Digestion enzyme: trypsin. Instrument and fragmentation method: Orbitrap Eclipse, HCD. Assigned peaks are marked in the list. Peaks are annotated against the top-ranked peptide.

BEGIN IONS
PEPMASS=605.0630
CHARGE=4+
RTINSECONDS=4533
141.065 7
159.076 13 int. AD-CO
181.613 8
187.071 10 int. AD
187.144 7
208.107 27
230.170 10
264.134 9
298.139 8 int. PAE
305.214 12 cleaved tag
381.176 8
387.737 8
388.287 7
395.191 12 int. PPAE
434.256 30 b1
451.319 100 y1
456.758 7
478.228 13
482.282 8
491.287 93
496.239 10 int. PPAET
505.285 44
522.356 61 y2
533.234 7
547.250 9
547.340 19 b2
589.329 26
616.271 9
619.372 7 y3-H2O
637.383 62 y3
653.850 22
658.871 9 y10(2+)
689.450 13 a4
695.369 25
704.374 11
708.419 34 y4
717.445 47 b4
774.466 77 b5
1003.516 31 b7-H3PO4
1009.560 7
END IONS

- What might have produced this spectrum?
  (+304.21)-ELGLGC(+57.02)S(+79.97)PPAETLADAK(+304.21)
Chance of being right: 0.95
Alternative assignments: none found

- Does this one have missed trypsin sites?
  The peptide contains none.

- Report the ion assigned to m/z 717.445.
  The signal at m/z 717.445 corresponds to b4, namely the first 4 residues (ELGL), charge 1+.

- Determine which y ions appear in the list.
  y1, y2, y3, y4 and y10.

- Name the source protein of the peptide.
  Katanin-interacting protein (KATNIP, O60303), residues 654 to 670.